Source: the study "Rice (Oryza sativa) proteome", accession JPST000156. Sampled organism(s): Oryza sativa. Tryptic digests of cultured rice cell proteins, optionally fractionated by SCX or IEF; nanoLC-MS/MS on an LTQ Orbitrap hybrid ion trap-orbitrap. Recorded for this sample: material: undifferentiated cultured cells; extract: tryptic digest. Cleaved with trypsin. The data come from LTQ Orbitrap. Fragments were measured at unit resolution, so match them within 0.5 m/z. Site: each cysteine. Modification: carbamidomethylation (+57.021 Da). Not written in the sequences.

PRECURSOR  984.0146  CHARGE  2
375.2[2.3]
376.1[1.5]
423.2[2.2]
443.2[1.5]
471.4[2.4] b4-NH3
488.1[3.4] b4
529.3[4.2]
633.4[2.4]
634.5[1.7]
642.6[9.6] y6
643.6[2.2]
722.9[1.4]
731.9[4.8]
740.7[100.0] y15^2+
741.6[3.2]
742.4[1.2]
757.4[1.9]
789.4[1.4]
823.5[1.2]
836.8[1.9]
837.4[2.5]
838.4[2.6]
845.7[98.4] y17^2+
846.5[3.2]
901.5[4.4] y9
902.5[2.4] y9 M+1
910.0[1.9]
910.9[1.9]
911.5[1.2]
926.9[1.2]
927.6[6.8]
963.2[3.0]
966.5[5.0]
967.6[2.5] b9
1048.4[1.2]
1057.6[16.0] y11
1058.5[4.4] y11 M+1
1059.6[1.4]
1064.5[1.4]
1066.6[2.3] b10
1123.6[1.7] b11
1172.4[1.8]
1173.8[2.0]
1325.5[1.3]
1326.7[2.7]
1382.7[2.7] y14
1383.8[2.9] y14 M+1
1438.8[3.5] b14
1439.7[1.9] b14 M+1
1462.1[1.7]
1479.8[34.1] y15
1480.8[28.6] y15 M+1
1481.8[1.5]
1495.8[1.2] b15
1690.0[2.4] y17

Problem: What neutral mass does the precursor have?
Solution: With 1.00728 as the proton mass, (m/z − 1.00728) × 2 = 1966.015 Da.

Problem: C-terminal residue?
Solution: Arginine, symbol R.

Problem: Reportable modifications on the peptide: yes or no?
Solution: None to report.

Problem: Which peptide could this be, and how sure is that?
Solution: NYPLPPLDGVGSDLGPSLR
Probability correct: 99%

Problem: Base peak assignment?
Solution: What appears at m/z 740.7 is y15^2+, namely the last 15 residues (PPLDGVGSDLGPSLR), charge 2+.